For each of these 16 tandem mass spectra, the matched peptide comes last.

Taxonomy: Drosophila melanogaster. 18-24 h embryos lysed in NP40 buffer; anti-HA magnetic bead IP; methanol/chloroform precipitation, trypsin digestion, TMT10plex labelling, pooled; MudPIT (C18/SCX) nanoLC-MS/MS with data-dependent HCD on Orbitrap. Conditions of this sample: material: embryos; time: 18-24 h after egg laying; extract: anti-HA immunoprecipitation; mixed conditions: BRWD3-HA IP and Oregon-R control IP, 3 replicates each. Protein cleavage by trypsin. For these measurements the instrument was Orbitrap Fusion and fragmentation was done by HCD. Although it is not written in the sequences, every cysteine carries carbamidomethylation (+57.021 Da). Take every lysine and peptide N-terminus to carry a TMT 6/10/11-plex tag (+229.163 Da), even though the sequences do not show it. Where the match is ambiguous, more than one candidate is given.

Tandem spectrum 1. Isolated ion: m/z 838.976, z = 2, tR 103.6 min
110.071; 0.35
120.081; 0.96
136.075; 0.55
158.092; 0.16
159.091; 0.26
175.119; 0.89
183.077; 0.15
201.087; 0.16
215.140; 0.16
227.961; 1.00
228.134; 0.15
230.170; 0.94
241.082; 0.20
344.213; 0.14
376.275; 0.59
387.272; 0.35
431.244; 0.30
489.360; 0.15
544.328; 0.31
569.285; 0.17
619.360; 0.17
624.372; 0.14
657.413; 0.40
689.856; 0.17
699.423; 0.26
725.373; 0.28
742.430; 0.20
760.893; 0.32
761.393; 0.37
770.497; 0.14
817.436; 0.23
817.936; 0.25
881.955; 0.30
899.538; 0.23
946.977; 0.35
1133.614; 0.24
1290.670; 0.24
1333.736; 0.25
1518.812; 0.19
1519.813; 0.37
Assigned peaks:
m/z 175.12: y1 +R
m/z 387.27: y3 +VL
m/z 1133.61: y9
m/z 1333.74: y11 +SI
m/z 344.21: b1 +N
m/z 431.24: b2 +S
m/z 544.33: b3 +I
m/z 657.41: b4 +L
m/z 770.50: b5 +L
m/z 899.54: b6 +E
m/z 1290.67: b9 +FED
m/z 158.09: y1-NH3
m/z 120.08: imm. F
m/z 230.17: whole tag
Call: NSILLEFEDVLR (prob. 99%)
Protein: Dystrophin, isoforms A/C/F/G/H (Dys, Q9VDW6)
Location: 1515-1526
Protein's organism: Drosophila melanogaster
Stretches of unproven order: F7-D9, V10-L11

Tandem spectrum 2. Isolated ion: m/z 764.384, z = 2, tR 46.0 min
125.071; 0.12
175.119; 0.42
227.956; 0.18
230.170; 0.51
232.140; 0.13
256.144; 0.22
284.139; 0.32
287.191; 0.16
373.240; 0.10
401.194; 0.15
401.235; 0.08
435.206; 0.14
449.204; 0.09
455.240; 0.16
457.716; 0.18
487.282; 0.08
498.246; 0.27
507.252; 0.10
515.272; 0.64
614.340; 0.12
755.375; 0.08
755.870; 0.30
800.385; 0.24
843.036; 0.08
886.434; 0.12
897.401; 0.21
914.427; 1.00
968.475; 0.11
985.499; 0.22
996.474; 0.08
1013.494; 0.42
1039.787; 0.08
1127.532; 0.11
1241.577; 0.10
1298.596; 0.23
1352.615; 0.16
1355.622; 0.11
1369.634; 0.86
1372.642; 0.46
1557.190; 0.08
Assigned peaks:
m/z 175.12: y1 +R
m/z 232.14: y2 +G
m/z 614.34: y5 +VPW
m/z 507.25: y10++
m/z 1127.53: y11 +N
m/z 1241.58: y12 +N
m/z 287.19: b1 +G
m/z 401.24: b2 +N
m/z 515.27: b3 +N
m/z 800.39: b7
m/z 914.43: b8 +N
m/z 1013.49: b9 +V
m/z 401.19: y3-NH3
m/z 498.25: b3-NH3
m/z 897.40: b8-NH3
m/z 996.47: b9-NH3
m/z 373.24: a2
m/z 487.28: a3
m/z 886.43: a8
m/z 985.50: a9
m/z 755.38: p-H2O++
m/z 755.87: p-NH3++
m/z 256.14: int(PW-CO)
m/z 284.14: int(PW)
m/z 230.17: whole tag
Call: GNNGGGNNVPWGR (prob. 99%)
Protein: Protein no-on-transient A (nonA, Q04047)
Location: 685-697
Protein's organism: Drosophila melanogaster
Stretches of unproven order: G4-N7, P10-W11

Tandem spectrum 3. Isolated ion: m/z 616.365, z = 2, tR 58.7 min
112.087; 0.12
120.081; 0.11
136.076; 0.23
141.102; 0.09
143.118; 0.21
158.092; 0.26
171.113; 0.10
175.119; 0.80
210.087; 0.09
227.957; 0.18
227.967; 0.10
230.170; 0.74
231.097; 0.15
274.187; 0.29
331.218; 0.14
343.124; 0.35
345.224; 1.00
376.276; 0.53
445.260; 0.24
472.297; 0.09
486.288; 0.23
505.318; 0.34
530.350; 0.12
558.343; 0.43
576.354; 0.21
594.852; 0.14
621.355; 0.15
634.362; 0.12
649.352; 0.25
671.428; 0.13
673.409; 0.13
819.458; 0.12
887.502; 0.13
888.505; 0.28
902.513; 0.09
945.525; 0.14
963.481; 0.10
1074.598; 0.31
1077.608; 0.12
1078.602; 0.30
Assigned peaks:
m/z 175.12: y1 +R
m/z 345.22: y3 +GL
m/z 331.22: b1 +T
m/z 445.26: b2 +N
m/z 558.34: b3 +I
m/z 671.43: b4 +I
m/z 887.50: b6 +TD
m/z 158.09: y1-NH3
m/z 530.35: a3
m/z 112.09: imm. R-NH3
m/z 230.17: whole tag
Call: TNIITDGLR (prob. 99%)
Protein: DNA-directed RNA polymerase II subunit RPB2 (Polr2B, P08266)
Location: 438-446
Protein's organism: Drosophila melanogaster
Stretches of unproven order: T5-D6, G7-L8

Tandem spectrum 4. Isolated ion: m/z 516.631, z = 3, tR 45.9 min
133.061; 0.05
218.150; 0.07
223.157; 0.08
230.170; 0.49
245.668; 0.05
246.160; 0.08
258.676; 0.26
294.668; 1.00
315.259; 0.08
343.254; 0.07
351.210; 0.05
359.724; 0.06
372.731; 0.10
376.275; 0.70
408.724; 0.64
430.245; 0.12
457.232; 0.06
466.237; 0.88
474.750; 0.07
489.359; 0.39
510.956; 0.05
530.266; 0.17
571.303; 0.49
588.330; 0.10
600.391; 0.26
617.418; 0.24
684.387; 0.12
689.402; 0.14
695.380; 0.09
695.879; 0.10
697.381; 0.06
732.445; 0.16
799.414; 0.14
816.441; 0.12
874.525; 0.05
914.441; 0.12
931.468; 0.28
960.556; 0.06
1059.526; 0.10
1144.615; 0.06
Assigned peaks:
m/z 376.28: y1 +K
m/z 489.36: y2 +L
m/z 617.42: y3 +Q
m/z 732.45: y4 +D
m/z 960.56: y6 +LD
m/z 588.33: b3 +RSD
m/z 294.67: b3++
m/z 351.21: b4++ +L
m/z 816.44: b5 +D
m/z 408.72: b5++
m/z 931.47: b6 +D
m/z 466.24: b6++
m/z 1059.53: b7 +Q
m/z 530.27: b7++
m/z 600.39: y3-NH3
m/z 571.30: b3-NH3
m/z 684.39: b4-NH3
m/z 799.41: b5-NH3
m/z 914.44: b6-NH3
m/z 457.23: b6-H2O++
m/z 510.96: p-NH3+++
m/z 230.17: whole tag
Call: RSDLDDQLK (prob. 99%)
Stretches of unproven order: R1-D3

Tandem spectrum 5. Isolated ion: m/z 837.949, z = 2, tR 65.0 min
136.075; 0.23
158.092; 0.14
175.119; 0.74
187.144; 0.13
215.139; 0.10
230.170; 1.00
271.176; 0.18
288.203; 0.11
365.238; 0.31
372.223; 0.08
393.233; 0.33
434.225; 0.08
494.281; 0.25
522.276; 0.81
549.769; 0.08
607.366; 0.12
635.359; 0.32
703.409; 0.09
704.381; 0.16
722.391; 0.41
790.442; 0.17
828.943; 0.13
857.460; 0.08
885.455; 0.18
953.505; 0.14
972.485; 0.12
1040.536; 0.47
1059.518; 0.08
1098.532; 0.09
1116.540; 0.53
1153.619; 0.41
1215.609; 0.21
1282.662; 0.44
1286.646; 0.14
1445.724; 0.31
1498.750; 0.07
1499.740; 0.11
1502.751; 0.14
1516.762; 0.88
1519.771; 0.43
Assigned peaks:
m/z 175.12: y1 +R
m/z 288.20: y2 +L
m/z 703.41: y7
m/z 790.44: y8 +S
m/z 953.51: y9 +Y
m/z 1040.54: y10 +S
m/z 1153.62: y11 +I
m/z 1282.66: y12 +E
m/z 393.23: b1 +Y
m/z 522.28: b2 +E
m/z 635.36: b3 +I
m/z 722.39: b4 +S
m/z 885.46: b5 +Y
m/z 972.49: b6 +S
m/z 1059.52: b7 +S
m/z 1116.54: b8 +G
m/z 1215.61: b9 +V
m/z 1286.65: b10 +A
m/z 158.09: y1-NH3
m/z 271.18: y2-NH3
m/z 372.22: y3-NH3
m/z 704.38: b4-H2O
m/z 1098.53: b8-H2O
m/z 365.24: a1
m/z 494.28: a2
m/z 607.37: a3
m/z 857.46: a5
m/z 828.94: p-H2O++
m/z 187.14: int(TL-CO)
m/z 215.14: int(TL)
m/z 136.08: imm. Y
m/z 230.17: whole tag
Call: YEISYSSGVATLR (prob. 99%)
Protein: Titin (sls, Q9I7U4)
Location: 301-313
Protein's organism: Drosophila melanogaster
Stretches of unproven order: none

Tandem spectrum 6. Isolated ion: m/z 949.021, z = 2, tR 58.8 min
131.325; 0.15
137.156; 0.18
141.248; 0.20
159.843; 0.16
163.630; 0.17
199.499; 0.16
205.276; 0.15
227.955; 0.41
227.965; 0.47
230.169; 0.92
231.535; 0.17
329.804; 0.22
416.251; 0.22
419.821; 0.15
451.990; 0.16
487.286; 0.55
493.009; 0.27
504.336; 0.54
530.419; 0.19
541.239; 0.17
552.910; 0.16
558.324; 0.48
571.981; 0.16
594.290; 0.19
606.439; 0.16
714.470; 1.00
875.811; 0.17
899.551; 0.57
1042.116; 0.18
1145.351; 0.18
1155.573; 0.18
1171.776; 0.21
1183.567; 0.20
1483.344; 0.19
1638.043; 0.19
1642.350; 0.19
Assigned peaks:
m/z 504.34: y2 +QK
m/z 714.47: y4 +PI
m/z 899.55: y7 +GGA
m/z 416.25: b1 +W
m/z 487.29: b2 +A
m/z 558.32: b3 +A
m/z 1183.57: b10
m/z 1155.57: a10
m/z 230.17: whole tag
Call: WAAPNNDGGAPIQK (prob. 90%)
Stretches of unproven order: P4-D7, G8-A10, P11-I12, Q13-K14

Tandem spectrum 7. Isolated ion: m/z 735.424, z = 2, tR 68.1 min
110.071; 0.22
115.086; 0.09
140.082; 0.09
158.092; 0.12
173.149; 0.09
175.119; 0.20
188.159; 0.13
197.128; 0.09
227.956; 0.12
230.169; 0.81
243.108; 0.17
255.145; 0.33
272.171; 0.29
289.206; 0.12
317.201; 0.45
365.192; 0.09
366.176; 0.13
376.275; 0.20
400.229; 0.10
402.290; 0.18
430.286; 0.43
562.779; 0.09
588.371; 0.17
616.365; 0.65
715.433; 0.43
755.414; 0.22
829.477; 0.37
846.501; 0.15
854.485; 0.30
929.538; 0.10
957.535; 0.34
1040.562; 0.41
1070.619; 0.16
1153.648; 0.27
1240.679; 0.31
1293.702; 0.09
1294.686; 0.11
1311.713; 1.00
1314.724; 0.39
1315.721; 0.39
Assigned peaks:
m/z 175.12: y1 +R
m/z 272.17: y2 +P
m/z 400.23: y3 +Q
m/z 755.41: y6 +NQL
m/z 854.49: y7 +V
m/z 1040.56: y8 +W
m/z 1153.65: y9 +L
m/z 317.20: b1 +S
m/z 430.29: b2 +L
m/z 616.37: b3 +W
m/z 715.43: b4 +V
m/z 829.48: b5 +N
m/z 957.54: b6 +Q
m/z 1070.62: b7 +L
m/z 158.09: y1-NH3
m/z 255.15: y2-NH3
m/z 289.21: a1
m/z 402.29: a2
m/z 588.37: a3
m/z 929.54: a6
m/z 243.11: int(NQ)
m/z 230.17: whole tag
Call: SLWVNQLQPR (prob. 99%)
Stretches of unproven order: none

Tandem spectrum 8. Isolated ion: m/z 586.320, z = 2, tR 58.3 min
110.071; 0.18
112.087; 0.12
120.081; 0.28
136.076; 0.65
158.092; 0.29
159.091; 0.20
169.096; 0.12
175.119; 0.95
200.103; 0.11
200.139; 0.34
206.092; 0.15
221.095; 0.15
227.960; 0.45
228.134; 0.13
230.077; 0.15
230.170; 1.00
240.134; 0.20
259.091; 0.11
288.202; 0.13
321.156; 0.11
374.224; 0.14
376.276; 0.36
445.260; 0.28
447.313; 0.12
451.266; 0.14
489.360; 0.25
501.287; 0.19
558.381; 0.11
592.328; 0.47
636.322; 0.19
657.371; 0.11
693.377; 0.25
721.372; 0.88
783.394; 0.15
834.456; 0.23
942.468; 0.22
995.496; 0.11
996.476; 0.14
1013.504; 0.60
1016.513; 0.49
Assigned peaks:
m/z 175.12: y1 +R
m/z 451.27: y3 +LY
m/z 374.22: b2 +GS
m/z 445.26: b3 +A
m/z 592.33: b4 +F
m/z 721.37: b5 +E
m/z 834.46: b6 +L
m/z 158.09: y1-NH3
m/z 321.16: y2-NH3
m/z 693.38: a5
m/z 112.09: imm. R-NH3
m/z 120.08: imm. F
m/z 136.08: imm. Y
m/z 230.17: whole tag
Call: GSAFELYR (prob. 98%)
Protein: Polychaetoid, isoform O (pyd, A0A0B4K6Y7)
Location: 1576-1583
Protein's organism: Drosophila melanogaster
Stretches of unproven order: G1-S2

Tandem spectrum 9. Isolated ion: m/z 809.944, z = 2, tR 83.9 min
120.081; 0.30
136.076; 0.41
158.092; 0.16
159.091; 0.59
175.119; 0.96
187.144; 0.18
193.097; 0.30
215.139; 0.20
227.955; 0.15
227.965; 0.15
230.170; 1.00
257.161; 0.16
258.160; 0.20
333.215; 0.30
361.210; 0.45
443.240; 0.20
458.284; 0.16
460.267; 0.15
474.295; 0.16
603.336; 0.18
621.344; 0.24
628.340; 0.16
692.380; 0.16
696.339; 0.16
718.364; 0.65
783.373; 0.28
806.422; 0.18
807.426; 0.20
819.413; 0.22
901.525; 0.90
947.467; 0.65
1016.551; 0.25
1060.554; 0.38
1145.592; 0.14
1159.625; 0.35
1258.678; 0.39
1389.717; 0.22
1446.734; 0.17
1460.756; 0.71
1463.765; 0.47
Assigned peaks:
m/z 175.12: y1 +R
m/z 460.27: y3 +WV
m/z 901.53: y7
m/z 1016.55: y8 +D
m/z 1145.59: y9 +E
m/z 1258.68: y10 +L
m/z 361.21: b1 +M
m/z 474.30: b2 +L
m/z 603.34: b3 +E
m/z 718.36: b4 +D
m/z 819.41: b5 +T
m/z 947.47: b6 +Q
m/z 1060.55: b7 +L
m/z 1159.63: b8 +V
m/z 158.09: y1-NH3
m/z 257.16: y2-NH3
m/z 443.24: y3-NH3
m/z 333.22: a1
m/z 159.09: imm. W
m/z 230.17: whole tag
Call: MLEDTQLVWVR (prob. 99%)
Protein: Myosin heavy chain 95F (jar, Q01989)
Location: 1-11
Protein's organism: Drosophila melanogaster
Stretches of unproven order: W9-V10

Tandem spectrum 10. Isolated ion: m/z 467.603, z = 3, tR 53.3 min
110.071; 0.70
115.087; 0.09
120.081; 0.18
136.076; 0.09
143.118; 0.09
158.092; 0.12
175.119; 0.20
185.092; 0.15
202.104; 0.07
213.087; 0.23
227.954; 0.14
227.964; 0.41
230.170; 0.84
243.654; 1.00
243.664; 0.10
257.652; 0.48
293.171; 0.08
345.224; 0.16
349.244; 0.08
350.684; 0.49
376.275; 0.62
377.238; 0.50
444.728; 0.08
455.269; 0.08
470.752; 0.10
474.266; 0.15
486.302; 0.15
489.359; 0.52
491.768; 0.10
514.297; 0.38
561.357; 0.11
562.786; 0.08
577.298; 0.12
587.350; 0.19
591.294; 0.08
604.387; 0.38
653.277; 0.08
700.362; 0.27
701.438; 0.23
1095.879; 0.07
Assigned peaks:
m/z 376.28: y1 +K
m/z 489.36: y2 +L
m/z 604.39: y3 +D
m/z 701.44: y4 +P
m/z 377.24: b1 +F
m/z 514.30: b2 +H
m/z 257.65: b2++
m/z 293.17: b3++ +A
m/z 700.36: b4 +D
m/z 350.68: b4++
m/z 349.24: a1
m/z 486.30: a2
m/z 185.09: int(DP-CO)
m/z 213.09: int(DP)
m/z 110.07: imm. H
m/z 120.08: imm. F
m/z 230.17: whole tag
Call: FHADPDLK (prob. 99%)
Protein: Nuclear RNA export factor 1 (sbr, Q9U1H9)
Location: 223-230
Protein's organism: Drosophila melanogaster
Stretches of unproven order: none

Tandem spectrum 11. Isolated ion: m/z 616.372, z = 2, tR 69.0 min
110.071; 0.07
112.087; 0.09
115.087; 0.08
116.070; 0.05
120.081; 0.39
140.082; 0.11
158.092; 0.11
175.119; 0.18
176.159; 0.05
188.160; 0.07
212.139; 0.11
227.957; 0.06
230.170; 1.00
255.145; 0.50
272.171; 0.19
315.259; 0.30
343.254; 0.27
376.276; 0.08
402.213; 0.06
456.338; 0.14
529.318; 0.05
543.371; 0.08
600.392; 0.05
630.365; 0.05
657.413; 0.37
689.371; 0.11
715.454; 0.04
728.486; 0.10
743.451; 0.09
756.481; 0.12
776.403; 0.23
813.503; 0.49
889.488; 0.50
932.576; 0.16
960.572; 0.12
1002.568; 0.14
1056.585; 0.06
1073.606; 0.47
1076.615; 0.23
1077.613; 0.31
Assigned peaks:
m/z 175.12: y1 +R
m/z 272.17: y2 +P
m/z 689.37: y7
m/z 776.40: y8 +S
m/z 889.49: y9 +L
m/z 343.25: b1 +I
m/z 456.34: b2 +L
m/z 543.37: b3 +S
m/z 600.39: b4 +G
m/z 657.41: b5 +G
m/z 756.48: b6 +V
m/z 813.50: b7 +G
m/z 960.57: b8 +F
m/z 158.09: y1-NH3
m/z 255.15: y2-NH3
m/z 402.21: y3-NH3
m/z 315.26: a1
m/z 728.49: a6
m/z 932.58: a8
m/z 112.09: imm. R-NH3
m/z 120.08: imm. F
m/z 230.17: whole tag
Call: ILSGGVGFPR (prob. 99%)
Protein: Casein kinase I isoform alpha (CkIalpha, P54367)
Location: 69-78
Protein's organism: Drosophila melanogaster
Stretches of unproven order: none

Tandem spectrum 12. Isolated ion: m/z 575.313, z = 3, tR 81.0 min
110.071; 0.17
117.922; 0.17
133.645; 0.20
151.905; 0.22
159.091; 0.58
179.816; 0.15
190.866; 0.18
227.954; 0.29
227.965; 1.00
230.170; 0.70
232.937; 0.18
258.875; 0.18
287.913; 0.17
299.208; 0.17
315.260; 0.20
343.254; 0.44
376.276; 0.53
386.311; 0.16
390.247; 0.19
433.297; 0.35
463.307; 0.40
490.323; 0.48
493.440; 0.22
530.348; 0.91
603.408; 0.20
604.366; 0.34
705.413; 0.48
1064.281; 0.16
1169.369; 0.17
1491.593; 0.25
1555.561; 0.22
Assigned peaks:
m/z 376.28: y1 +K
m/z 433.30: y2 +G
m/z 530.35: y3 +P
m/z 343.25: b1 +I
m/z 490.32: b2 +F
m/z 604.37: b3 +N
m/z 705.41: b4 +T
m/z 315.26: a1
m/z 159.09: imm. W
m/z 230.17: whole tag
Call: IFNTWMGDPGK (prob. 99%)
Stretches of unproven order: W5-D8

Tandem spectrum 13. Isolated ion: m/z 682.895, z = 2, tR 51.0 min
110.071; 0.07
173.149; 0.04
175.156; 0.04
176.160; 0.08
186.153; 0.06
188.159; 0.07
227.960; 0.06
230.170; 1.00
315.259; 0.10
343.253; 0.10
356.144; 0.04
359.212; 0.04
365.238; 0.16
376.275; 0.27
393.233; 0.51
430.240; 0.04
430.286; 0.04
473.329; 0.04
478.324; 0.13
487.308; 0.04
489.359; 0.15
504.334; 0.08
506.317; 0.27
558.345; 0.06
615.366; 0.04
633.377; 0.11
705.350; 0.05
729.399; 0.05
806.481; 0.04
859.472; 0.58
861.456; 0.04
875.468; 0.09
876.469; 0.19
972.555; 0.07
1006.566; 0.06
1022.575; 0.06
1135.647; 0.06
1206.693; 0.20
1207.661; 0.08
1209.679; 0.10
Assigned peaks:
m/z 376.28: y1 +K
m/z 504.33: y2 +Q
m/z 633.38: y3 +E
m/z 859.47: y5 +PE
m/z 430.24: y5++
m/z 972.56: y6 +I
m/z 393.23: b1 +Y
m/z 506.32: b2 +I
m/z 861.46: b5 +PEE
m/z 487.31: y2-NH3
m/z 615.37: y3-H2O
m/z 365.24: a1
m/z 478.32: a2
m/z 356.14: int(PEE)
m/z 230.17: whole tag
Call: YIPEEQK (prob. 99%)
Protein: Calpain-A (CalpA, Q11002)
Location: 348-354
Protein's organism: Drosophila melanogaster
Stretches of unproven order: P3-E4

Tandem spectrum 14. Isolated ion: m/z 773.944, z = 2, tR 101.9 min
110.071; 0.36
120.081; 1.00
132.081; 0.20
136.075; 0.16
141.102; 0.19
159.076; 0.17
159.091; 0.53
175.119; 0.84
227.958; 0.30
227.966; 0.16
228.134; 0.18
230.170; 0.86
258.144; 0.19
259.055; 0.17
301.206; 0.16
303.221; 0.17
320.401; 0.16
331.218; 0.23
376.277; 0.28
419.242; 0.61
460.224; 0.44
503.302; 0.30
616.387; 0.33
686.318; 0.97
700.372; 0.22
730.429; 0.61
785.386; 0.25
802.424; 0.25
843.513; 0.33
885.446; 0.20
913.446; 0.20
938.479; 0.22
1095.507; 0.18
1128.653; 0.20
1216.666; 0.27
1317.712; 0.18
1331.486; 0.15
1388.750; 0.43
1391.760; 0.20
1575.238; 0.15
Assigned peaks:
m/z 175.12: y1 +R
m/z 419.24: y3 +ML
m/z 1216.67: y11
m/z 331.22: b1 +T
m/z 503.30: b3 +TA
m/z 616.39: b4 +L
m/z 730.43: b5 +N
m/z 843.51: b6 +I
m/z 1128.65: b9 +VAD
m/z 303.22: a1
m/z 230.17: whole tag
Call: TTALNIVADMLR (prob. 99%)
Protein: NudE, isoform C (nudE, A8JNQ1)
Location: 272-283
Protein's organism: Drosophila melanogaster
Stretches of unproven order: T2-A3, V7-D9, M10-L11

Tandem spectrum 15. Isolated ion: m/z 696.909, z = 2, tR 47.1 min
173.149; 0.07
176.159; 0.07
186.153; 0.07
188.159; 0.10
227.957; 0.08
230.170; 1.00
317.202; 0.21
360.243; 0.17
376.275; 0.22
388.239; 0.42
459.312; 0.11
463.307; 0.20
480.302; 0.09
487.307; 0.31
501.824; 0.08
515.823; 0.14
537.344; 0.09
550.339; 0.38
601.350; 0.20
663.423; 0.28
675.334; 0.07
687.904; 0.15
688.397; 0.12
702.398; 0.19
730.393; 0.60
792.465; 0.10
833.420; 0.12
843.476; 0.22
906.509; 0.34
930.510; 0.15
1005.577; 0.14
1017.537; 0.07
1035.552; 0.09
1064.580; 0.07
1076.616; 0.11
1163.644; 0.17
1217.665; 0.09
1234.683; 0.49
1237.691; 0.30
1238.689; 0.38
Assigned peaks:
m/z 376.28: y1 +K
m/z 463.31: y2 +S
m/z 550.34: y3 +S
m/z 663.42: y4 +I
m/z 792.47: y5 +E
m/z 906.51: y6 +N
m/z 1005.58: y7 +V
m/z 1076.62: y8 +A
m/z 317.20: b1 +S
m/z 388.24: b2 +A
m/z 487.31: b3 +V
m/z 601.35: b4 +N
m/z 730.39: b5 +E
m/z 843.48: b6 +I
m/z 930.51: b7 +S
m/z 1017.54: b8 +S
m/z 360.24: a2
m/z 459.31: a3
m/z 702.40: a5
m/z 687.90: p-H2O++
m/z 688.40: p-NH3++
m/z 230.17: whole tag
Call: SAVNEISSK (prob. 99%)
Stretches of unproven order: none

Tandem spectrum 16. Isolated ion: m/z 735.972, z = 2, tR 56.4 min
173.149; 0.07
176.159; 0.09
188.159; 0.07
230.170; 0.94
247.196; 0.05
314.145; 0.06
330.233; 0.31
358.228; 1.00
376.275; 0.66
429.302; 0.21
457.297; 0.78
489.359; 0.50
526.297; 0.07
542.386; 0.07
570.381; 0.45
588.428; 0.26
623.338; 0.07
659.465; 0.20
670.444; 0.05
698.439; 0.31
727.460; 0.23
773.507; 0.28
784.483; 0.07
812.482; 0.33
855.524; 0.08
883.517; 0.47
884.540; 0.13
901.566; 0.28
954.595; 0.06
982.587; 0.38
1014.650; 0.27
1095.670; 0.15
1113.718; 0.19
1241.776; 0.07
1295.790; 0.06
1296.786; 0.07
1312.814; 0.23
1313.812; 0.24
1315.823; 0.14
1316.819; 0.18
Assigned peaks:
m/z 376.28: y1 +K
m/z 489.36: y2 +I
m/z 588.43: y3 +V
m/z 659.47: y4 +A
m/z 330.23: y4++
m/z 773.51: y5 +N
m/z 901.57: y6 +Q
m/z 1014.65: y7 +I
m/z 1113.72: y8 +V
m/z 358.23: b1 +Q
m/z 457.30: b2 +V
m/z 570.38: b3 +I
m/z 698.44: b4 +Q
m/z 812.48: b5 +N
m/z 883.52: b6 +A
m/z 982.59: b7 +V
m/z 1095.67: b8 +I
m/z 884.54: y6-NH3
m/z 429.30: a2
m/z 542.39: a3
m/z 670.44: a4
m/z 784.48: a5
m/z 855.52: a6
m/z 954.60: a7
m/z 727.46: p-NH3++
m/z 314.15: int(QNA)
m/z 230.17: whole tag
Call: QVIQNAVIK (prob. 99%)
Protein: Glucosidase II subunit alpha (GCS2alpha, Q7KMM4)
Location: 672-680
Protein's organism: Drosophila melanogaster
Stretches of unproven order: none